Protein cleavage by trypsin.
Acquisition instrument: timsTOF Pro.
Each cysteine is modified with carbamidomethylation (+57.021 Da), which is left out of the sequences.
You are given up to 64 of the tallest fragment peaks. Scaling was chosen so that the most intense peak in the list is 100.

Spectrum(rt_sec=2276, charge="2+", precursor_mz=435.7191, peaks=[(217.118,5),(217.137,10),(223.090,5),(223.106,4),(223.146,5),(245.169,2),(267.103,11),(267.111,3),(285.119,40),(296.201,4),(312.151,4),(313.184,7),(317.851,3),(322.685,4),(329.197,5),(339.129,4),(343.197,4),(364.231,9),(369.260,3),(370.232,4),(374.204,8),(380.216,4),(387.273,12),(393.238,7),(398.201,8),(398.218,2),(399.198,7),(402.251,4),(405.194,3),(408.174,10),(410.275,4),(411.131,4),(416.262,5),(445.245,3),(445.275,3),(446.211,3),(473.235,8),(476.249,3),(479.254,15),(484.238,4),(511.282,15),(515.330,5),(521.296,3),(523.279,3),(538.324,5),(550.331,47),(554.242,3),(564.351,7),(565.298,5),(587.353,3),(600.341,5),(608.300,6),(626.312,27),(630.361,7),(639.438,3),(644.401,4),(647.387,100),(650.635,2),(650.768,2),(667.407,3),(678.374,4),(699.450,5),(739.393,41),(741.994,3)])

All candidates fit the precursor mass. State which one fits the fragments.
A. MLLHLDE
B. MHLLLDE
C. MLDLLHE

C = MLDLLHE. Count the b and y ions that match: 2 for A, 1 for B and 6 for C.

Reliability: 0.99
Annotation:
y6	739.393
y2	285.119
y5	626.312
y4	511.282
a2	217.137
int. LLH	364.231
b4	473.235
y3	398.201
y5-H2O	608.300
a4	445.245
y2-H2O	267.111